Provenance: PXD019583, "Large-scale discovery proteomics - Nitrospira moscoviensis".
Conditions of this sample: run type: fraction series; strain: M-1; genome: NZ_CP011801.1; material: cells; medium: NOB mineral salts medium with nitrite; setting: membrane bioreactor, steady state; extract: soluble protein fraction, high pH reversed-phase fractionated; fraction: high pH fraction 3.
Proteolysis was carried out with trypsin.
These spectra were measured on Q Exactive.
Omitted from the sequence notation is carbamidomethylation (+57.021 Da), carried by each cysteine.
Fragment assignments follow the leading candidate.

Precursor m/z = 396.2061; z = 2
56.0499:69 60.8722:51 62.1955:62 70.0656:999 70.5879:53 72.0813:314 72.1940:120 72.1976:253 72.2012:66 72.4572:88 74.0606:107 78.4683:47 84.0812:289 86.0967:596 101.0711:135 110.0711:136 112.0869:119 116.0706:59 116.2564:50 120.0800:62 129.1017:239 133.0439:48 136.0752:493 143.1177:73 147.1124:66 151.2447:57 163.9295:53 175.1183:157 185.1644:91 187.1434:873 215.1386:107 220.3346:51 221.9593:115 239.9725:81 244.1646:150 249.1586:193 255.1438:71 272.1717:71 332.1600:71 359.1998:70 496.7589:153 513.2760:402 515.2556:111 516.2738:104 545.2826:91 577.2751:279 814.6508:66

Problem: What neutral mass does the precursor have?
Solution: Multiplying (m/z − 1.00728) by 2 gives a neutral mass of 790.398 Da.

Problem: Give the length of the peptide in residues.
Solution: It has 7 residues.

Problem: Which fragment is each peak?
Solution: imm. P = 70.0656 | a2 = 187.1434 | imm. L/I = 86.0967 | y5-CH4SO = 513.2760 | y5 = 577.2751 | y1 = 175.1183 | imm. R-NH3 = 112.0869 | b2 = 215.1386 | a1 = 74.0606 | y2-NH3 = 255.1438 | y2 = 272.1717 | y3 = 359.1998

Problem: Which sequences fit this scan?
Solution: TLAM[Oxidation]SPR, probability 95%

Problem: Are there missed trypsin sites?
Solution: Count: 0.